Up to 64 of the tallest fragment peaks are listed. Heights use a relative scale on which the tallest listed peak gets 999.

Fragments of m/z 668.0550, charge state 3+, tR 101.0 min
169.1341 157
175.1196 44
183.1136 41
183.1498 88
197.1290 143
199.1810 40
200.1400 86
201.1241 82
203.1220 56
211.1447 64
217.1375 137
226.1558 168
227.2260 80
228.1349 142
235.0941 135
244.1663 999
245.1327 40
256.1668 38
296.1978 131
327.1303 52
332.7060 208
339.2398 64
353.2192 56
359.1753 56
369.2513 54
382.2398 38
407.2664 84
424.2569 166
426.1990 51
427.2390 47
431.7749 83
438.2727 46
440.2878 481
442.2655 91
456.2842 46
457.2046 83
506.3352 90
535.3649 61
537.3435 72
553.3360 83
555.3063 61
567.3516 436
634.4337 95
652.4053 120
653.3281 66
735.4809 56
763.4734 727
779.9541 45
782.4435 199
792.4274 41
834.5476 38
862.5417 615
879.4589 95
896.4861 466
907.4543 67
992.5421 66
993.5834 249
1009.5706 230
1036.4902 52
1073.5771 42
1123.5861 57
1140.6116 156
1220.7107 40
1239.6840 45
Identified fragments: y2 +PK 244.17; y4 +PV 440.29; y7 +LND 782.44; y8 +N 896.49; y9 +L 1009.57; y10 +M 1140.61; y11 +V 1239.68; b5 567.35; b6²⁺ +P 332.71; b7 +V 763.47; b7²⁺ 382.24; b8 +V 862.54; b8²⁺ 431.77; b9 +M 993.58; b11 +LN 1220.71; y2-H2O 226.16; y8-NH3 879.46; y9-NH3 992.54; y10-NH3 1123.59; a2 201.12; a7 735.48; a8 834.55; int. PV-CO 169.13; int. PI-CO 183.15; int. PV 197.13; int. LN-CO 200.14; int. PI 211.14; int. ML-CO 217.14; int. LN 228.13; int. ML 245.13; int. PVV 296.20; int. NDP 327.13; int. LKP 339.24; int. MLN 359.18; int. PIPV 407.27; int. NDPV 426.20; int. PVVM 427.24; int. NLND 457.20; int. PIPVV 506.34
Call: DLKPIPVVMLNLNDPVPK (near certain, 99%)
PTMs: none; Molecular formula: C92H156N22O25S; Matched intensity: 81%; Protein's organism: Danio rerio

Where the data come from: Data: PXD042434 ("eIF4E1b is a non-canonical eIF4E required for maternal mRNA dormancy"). Material from Danio rerio was analysed. Protein digestion was performed with trypsin. The peptide ions were fragmented by HCD.